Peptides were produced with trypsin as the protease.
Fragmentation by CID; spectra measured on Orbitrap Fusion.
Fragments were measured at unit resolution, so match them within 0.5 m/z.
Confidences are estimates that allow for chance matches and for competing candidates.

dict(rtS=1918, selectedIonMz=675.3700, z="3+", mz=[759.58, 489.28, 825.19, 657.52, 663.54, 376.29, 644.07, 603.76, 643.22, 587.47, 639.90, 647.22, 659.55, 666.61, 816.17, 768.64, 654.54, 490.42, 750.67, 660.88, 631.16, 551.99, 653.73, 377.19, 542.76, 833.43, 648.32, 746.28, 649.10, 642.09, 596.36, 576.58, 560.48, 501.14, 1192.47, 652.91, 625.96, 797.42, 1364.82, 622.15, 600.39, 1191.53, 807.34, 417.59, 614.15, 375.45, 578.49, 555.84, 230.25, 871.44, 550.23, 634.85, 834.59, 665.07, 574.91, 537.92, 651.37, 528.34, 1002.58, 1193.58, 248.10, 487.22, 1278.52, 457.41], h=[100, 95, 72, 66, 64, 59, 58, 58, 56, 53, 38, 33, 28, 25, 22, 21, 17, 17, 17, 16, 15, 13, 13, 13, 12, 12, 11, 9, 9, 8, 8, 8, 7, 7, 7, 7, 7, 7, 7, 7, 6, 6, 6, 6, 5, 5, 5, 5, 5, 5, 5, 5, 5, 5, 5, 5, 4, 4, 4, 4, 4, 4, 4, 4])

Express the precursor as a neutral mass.
Taking the proton mass 1.00728 off the m/z and then multiplying by 3 gives 2023.088 Da.

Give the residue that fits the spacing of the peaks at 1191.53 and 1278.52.
Taking the difference yields 86.99, in agreement with serine (S), residue mass 87.03.

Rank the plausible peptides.
[TMT6plex]-SDGSAPSTSTASSK[Acetyl]LK[TMT6plex] - 99%

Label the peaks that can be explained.
y1+	376.29
y1+ iso1	377.19
y2+ or b3+	489.28
y8-H2O++	537.92
b10-H2O++	551.99
b11-H2O++	587.47
b11++	596.36
b12++	639.90
b5+	647.22
b5+ iso1	648.32
y3+	659.55
y4+	746.28
b14-H2O++ or y13-H2O++	759.58
y13++ or b14++	768.64
b15-H2O++	816.17
b15++	825.19
y5+	833.43
y5+ iso1	834.59
b11+	1191.53
b12+	1278.52